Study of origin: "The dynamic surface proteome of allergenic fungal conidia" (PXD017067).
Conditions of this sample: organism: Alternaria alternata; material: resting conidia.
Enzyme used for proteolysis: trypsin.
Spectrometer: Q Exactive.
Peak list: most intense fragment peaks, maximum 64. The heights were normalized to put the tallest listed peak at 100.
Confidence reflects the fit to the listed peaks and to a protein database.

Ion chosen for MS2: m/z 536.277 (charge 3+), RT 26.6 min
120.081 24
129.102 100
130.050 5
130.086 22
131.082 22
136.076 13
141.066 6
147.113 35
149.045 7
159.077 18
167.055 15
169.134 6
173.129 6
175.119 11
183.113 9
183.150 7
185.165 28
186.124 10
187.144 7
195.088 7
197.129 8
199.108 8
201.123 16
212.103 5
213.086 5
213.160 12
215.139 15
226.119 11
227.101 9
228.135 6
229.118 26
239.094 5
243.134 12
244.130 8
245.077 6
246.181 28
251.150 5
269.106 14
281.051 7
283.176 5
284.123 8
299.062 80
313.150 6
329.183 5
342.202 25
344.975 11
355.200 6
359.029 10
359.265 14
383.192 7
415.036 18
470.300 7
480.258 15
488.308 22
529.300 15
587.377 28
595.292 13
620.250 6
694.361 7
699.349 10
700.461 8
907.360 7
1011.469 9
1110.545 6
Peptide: GTSDKSSDELVEIVK - firm, 99%
Modifications: none | Bond coverage: 7 of 14 | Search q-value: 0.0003 | Neutral mass: 1605.809 Da | Specificity: one end was not made by the enzyme
Interpreted peaks:
129.10 y1-H2O
130.09 y1-NH3
131.08 a2
141.07 b2-H2O
147.11 y1
159.08 b2
246.18 y2
342.20 int. ELV
359.27 y3
470.30 y4-H2O
488.31 y4
587.38 y5
700.46 y6
907.36 b9